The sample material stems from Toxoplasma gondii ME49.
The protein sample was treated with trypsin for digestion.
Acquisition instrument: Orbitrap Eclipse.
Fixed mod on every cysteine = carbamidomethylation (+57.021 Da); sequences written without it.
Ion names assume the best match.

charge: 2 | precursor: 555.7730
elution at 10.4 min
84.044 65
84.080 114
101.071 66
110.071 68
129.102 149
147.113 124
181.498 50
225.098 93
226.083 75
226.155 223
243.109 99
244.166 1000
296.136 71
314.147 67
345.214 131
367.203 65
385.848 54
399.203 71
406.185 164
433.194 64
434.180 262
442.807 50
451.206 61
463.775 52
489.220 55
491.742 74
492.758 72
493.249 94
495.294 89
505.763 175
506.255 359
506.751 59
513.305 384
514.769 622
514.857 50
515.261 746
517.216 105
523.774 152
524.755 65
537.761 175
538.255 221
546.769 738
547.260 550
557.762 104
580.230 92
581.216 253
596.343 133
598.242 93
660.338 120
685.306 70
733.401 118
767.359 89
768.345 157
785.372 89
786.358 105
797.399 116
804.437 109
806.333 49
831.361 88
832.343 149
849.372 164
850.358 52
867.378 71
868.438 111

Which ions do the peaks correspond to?
m/z 147.113: y1 +K
m/z 244.166: y2 +P
m/z 345.214: y3 +T
m/z 513.305: y5 +PA
m/z 660.338: y6 +M(ox)
m/z 797.399: y7 +H
m/z 399.203: y7++
m/z 868.438: y8 +A
m/z 491.742: y9++ +N
m/z 243.109: b2 +QN
m/z 314.147: b3 +A
m/z 451.206: b4 +H
m/z 598.242: b5 +M(ox)
m/z 867.378: b8 +PAT
m/z 129.102: y1-H2O
m/z 226.155: y2-H2O
m/z 495.294: y5-H2O
m/z 596.343: y6-CH4SO
m/z 733.401: y7-CH4SO
m/z 367.203: y7-CH4SO++
m/z 804.437: y8-CH4SO
m/z 225.098: b2-H2O
m/z 226.083: b2-NH3
m/z 296.136: b3-H2O
m/z 433.194: b4-H2O
m/z 434.180: b4-NH3
m/z 580.230: b5-H2O
m/z 581.216: b5-NH3
m/z 849.372: b8-H2O
m/z 850.358: b8-NH3
m/z 101.071: a1
m/z 523.774: p-CH4SO++
m/z 546.769: p-H2O++
m/z 547.260: p-NH3++
m/z 84.044: immonium Q-NH3
m/z 84.080: immonium K-NH3
m/z 110.071: immonium H

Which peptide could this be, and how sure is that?
QNAHM(ox)PATPK
Est. probability: 0.99

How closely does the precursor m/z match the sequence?
Computed m/z 555.7717, giving +2.4 ppm error.